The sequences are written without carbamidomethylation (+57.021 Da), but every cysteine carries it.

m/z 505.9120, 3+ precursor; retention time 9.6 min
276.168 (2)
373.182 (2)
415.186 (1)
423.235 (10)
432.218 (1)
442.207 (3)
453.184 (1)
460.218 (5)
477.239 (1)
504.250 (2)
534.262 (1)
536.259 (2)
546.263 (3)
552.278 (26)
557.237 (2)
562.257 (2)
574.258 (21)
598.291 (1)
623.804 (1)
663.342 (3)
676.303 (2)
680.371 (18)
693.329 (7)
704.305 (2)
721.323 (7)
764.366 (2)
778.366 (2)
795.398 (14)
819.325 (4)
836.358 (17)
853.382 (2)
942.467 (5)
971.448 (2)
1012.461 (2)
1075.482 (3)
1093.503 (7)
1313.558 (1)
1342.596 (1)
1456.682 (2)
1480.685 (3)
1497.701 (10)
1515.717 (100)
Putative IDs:
1. RDTSNFDKEFTR: 99%
Modified residues: none; Calculated monoisotopic mass: 1514.7114 Da; Source protein: Protein kinase C beta type (Prkcb, P68404); Residues: 625-636; Species: Mus musculus; Order taken from the database: R1-T3, T11-R12
Assigned peaks: y2 (276.168); b3 (373.182); y3 (423.235); a4 (432.218); b4-H2O (442.207); b4 (460.218); y4-H2O (534.262); a5 (546.263); y4 (552.278); b5-NH3 (557.237); b5 (574.258); y5-NH3 (663.342); y5 (680.371); a6 (693.329); b6-NH3 (704.305); b6 (721.323); y6-NH3 (778.366); y6 (795.398); b7-NH3 (819.325); b7 (836.358); y7 (942.467); b9-H2O (1075.482); b9 (1093.503); y11-NH3 (1342.596); prec (1515.717)

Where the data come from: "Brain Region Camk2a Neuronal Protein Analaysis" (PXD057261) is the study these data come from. Species sampled: Mus musculus. The peptides come from proteins digested with trypsin. MS instrument: timsTOF Pro.